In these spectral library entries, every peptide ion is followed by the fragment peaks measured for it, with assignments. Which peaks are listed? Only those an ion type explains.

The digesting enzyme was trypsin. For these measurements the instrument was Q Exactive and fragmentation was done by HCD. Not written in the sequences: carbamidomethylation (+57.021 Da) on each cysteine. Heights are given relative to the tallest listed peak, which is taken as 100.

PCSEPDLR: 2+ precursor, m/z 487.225
102.0555	17	immonium E
158.0929	10	y1-NH3
175.1194	80	y1
230.0959	29	a2
258.0893	28	b2
288.2034	100	y2
403.2312	22	y3
474.1676	11	b4
500.2838	28	y4
716.3566	56	y6
876.3910	63	y7
Probability correct: 0.98

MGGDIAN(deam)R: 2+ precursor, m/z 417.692
104.0534	70	immonium M
158.0923	15	y1-NH3
161.0746	7	a2
175.1193	86	y1
189.0692	12	b2
361.1177	4	b4
361.1841	14	y3
474.2686	27	y4
589.2950	29	y5
646.3163	23	y6
703.3380	100	y7
Probability correct: 0.98

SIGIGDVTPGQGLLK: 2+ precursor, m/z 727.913
101.0715	16	immonium Q
129.1022	30	y1-H2O
130.0867	15	y1-NH3
147.1130	44	y1
173.1290	100	a2
201.1240	78	b2
258.1454	69	b3
525.2695	15	b6-H2O
712.4360	83	y7
813.4895	51	y8
1027.5768	19	y10
1084.6023	90	y11
1254.7091	26	y13
Probability correct: 0.99

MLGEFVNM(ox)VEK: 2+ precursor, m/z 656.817
104.0533	25	immonium M
120.0812	37	immonium F
129.1025	10	y1-H2O
130.0868	7	y1-NH3
143.1180	5	int(LG-CO)
147.1130	12	y1
171.1129	4	int(LG)
187.0714	4	int(GE)
217.1373	100	a2
245.1323	22	b2
300.1548	6	int(LGE)
302.1536	10	b3
334.1394	5	int(GEF)
375.2251	4	y3
572.3072	5	y5-CH4SO
636.3034	17	y5
671.3702	5	y6-CH4SO
735.3706	14	y6
818.4412	11	y7-CH4SO
882.4395	20	y7
947.4815	4	y8-CH4SO
1004.5067	29	y9-CH4SO
1011.4787	6	y8
1068.5045	47	y9
1181.5891	7	y10
Probability correct: 0.99